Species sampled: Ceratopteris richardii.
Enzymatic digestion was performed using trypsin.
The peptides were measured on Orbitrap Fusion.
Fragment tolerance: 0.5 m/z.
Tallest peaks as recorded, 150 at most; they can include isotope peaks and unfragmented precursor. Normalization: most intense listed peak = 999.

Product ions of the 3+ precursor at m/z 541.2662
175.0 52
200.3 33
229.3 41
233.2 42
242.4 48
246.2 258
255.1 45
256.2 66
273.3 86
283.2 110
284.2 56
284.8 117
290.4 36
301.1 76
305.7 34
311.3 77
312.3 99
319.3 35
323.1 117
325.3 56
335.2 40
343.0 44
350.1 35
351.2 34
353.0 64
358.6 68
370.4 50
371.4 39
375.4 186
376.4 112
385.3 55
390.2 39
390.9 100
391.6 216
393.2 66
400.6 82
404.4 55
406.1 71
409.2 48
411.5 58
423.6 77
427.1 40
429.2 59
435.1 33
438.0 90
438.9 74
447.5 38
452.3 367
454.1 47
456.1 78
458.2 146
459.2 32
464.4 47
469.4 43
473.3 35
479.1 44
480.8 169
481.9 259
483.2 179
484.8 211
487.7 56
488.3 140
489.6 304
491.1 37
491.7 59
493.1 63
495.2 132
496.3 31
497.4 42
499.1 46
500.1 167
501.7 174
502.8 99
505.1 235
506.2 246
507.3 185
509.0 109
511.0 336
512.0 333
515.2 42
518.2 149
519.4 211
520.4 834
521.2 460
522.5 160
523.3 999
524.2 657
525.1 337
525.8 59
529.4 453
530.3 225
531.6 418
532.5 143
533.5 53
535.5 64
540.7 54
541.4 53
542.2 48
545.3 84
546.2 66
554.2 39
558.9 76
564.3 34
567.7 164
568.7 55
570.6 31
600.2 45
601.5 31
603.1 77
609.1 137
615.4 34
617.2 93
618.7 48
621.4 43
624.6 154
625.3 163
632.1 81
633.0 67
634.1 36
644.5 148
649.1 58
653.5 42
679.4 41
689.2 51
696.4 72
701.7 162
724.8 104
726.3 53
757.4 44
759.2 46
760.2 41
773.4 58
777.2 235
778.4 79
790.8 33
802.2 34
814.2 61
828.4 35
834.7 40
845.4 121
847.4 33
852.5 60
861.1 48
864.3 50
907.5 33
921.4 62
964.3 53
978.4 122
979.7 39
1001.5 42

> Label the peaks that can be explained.
* 246.2 = y2 +AR
* 375.4 = y3 +E
* 488.3 = y4 +L
* 545.3 = y5 +G
* 273.3 = y5++
* 644.5 = y6 +V
* 845.4 = y9 +SGG
* 1001.5 = y11 +GV
* 501.7 = y11++
* 625.3 = y13++ +M(+15.99)T
* 520.4 = b5
* 621.4 = b6 +T
* 777.2 = b8 +GV
* 978.4 = b11 +SGG
* 489.6 = b11++
* 567.7 = b13++ +VG
* 624.6 = b14++ +L
* 452.3 = b10-H2O++
* 480.8 = b11-H2O++

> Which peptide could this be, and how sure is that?
DGSIM(+15.99)TGVSGGVGLEAR [99%]

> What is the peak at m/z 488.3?
The ion y4 gives the peak at m/z 488.3; it corresponds to the last 4 residues (LEAR), charge 1+.

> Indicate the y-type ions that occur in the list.
y2, y3, y4, y5, y6, y9, y11 and y13.

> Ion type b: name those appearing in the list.
b5, b6, b8, b11, b13 and b14.

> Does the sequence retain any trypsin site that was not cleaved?
None present.